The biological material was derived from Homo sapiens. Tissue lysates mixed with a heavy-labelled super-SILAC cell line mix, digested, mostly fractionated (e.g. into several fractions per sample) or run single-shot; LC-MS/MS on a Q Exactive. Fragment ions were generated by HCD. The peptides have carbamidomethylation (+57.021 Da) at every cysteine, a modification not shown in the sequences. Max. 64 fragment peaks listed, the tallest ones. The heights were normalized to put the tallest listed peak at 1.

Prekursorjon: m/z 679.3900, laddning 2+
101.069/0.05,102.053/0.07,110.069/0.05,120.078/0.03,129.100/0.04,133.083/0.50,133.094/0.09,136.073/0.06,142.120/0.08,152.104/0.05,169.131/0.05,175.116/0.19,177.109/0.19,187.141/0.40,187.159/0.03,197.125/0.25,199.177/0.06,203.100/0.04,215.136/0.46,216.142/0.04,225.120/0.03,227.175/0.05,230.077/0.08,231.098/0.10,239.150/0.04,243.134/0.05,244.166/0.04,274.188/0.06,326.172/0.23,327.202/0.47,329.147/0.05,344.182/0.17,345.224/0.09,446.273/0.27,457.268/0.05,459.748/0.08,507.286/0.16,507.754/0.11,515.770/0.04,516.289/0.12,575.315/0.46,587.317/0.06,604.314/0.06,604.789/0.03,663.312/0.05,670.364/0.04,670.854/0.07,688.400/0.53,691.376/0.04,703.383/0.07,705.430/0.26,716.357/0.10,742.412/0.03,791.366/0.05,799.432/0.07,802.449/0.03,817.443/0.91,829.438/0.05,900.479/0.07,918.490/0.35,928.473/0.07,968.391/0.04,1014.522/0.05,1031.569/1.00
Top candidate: (+42.01)-KRLTELETAVR, 0.90
Molecular formula: C58H104N18O19 | Theoretical neutral mass: 1356.7725 Da | Mass error: -5.2 ppm | Matched intensity: 50% | Taxon: Homo sapiens | Neutral mass: 1356.765 Da
Peak annotations:
ion	m/z
y2	274.188
y3	345.224
y4	446.273
y5	575.315
y6	688.400
y7	817.443
y8	918.490
y8++	459.748
y9	1031.569
y9++	516.289
b8++	507.286
y7-H2O	799.432
y8-H2O	900.479
internal TE	231.098
internal EL	243.134
internal LTE-H2O	326.172
internal LTE	344.182
internal LTEL	457.268